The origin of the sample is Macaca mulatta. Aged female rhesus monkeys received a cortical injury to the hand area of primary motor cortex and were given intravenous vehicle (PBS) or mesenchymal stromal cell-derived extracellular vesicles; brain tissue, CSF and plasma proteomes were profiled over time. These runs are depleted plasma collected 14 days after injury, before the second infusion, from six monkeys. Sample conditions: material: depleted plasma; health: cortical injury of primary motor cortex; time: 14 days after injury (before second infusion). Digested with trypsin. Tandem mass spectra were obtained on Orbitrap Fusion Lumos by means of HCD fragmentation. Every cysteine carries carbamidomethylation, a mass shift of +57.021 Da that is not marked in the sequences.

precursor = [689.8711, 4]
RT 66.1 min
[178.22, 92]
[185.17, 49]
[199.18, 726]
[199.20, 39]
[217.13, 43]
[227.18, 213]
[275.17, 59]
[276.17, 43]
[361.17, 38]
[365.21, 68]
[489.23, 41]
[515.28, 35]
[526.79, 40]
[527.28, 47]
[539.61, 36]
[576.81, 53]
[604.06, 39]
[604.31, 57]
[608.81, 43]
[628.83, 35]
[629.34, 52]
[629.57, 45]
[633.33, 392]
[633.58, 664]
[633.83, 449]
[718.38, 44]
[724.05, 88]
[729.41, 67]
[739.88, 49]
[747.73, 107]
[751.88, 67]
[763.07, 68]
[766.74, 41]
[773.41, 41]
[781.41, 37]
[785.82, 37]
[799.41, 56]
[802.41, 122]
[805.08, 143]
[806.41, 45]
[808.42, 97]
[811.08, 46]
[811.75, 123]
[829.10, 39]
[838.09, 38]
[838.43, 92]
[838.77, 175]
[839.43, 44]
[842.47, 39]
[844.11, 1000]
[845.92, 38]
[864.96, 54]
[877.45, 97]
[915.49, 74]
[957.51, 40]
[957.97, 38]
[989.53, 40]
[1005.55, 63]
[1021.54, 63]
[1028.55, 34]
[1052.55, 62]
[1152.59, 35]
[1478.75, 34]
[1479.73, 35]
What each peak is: 361.17 y4, 489.23 y5 +Q, 802.41 y9, 915.49 y10 +L, 1052.55 y11 +H, 751.88 y15^2, 811.75 y23^3, 844.11 y24^3 +P, 633.33 y24^4, 227.18 b2 +II, 199.18 a2, 515.28 internal-PFNR, 729.41 internal-PFNRLT, 633.58 y24^4 iso1, 633.83 y24^4 iso2
Rank 1: IIPFNRLTIGEGQQHHLGGAKQAGDV
Estimated confidence: 0.90
Next best: none
Modifications: none; Chemical formula: C121H194N38O36; Monoisotopic mass: 2755.4518 Da; Precursor error: +1.3 ppm; Bonds covered: 8 of 25; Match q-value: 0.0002; From protein: Fibrinogen gamma chain (FGG, F6UZ20); Order not shown by the fragments: F4-E11, G12-H15, G18-K21, A23-V26